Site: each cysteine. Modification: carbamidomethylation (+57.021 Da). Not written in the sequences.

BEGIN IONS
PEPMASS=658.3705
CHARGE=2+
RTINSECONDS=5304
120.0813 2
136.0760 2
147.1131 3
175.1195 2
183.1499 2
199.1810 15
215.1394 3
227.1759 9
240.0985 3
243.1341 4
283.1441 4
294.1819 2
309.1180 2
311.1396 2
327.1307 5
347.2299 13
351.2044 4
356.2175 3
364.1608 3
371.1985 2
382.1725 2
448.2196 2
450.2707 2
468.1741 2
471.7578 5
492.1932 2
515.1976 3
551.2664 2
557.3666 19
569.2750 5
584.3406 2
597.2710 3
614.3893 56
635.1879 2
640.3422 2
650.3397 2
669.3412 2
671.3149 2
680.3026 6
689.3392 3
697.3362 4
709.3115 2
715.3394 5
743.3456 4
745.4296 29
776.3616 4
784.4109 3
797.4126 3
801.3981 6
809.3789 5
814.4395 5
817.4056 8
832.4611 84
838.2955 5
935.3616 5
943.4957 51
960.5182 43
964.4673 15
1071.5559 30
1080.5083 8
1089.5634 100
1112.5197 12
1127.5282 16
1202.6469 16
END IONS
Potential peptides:
#1 ILEQSMGPITVK: very high
Precursor error: +3.6 ppm; Share of listed intensity explained: 72%; Bond coverage: 9 of 11; Source protein: CELF family protein, putative (BN1205_059020, A0A0F7UNU4); Position in protein: 103-114
Identified fragments:
  147.1131 y1+
  347.2299 y3+
  557.3666 y5+
  614.3893 y6+
  745.4296 y7+
  832.4611 y8+
  960.5182 y9+
  1089.5634 y10+
  1202.6469 y11+
  227.1759 b2+
  356.2175 b3+
  943.4957 y9-NH3+
  471.7578 y9-H2O++
  1071.5559 y10-H2O+
  199.1810 a2+
  215.1394 internal-IT
  243.1341 internal-LE

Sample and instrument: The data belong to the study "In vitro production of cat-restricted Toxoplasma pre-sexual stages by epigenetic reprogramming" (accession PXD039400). The study's record names Homo sapiens and Toxoplasma gondii RH. Conditions of this sample: strain: RH AP2XII-1 mAID / AP2XI-2 mAID; material: infected human foreskin fibroblast cells; genotype: AP2XII-1 and AP2XI-2 conditional double knockdown (auxin-inducible degron); treatment: indole-3-acetic acid (AP2 depletion); time: 48 h; medium: DMEM with 10% fetal bovine serum. The digest was prepared with trypsin. Acquisition was done on Q Exactive HF.